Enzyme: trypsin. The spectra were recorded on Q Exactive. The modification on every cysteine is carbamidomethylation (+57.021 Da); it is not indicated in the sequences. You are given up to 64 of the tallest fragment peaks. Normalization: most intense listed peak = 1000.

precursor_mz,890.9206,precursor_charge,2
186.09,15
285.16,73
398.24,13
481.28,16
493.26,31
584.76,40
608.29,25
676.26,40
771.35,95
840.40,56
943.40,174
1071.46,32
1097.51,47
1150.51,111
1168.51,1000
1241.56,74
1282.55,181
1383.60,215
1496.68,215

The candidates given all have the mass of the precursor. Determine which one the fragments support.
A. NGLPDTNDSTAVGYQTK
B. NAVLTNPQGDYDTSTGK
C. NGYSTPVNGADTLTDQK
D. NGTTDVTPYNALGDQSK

Choice B (NAVLTNPQGDYDTSTGK). Matched b and y fragment ions: 2 for A, 13 for B, 0 for C and 0 for D.

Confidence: 0.99
Peak assignments: 1168.51 -> y11; 1496.68 -> y14; 1383.60 -> y13; 1282.55 -> y12; 943.40 -> y9; 1150.51 -> y11-H2O; 771.35 -> y7; 285.16 -> b3; 676.26 -> int(PQGDYD); 584.76 -> y11 2+; 1071.46 -> y10; 493.26 -> y5; 608.29 -> y6; 481.28 -> b5-H2O; 186.09 -> b2; 398.24 -> b4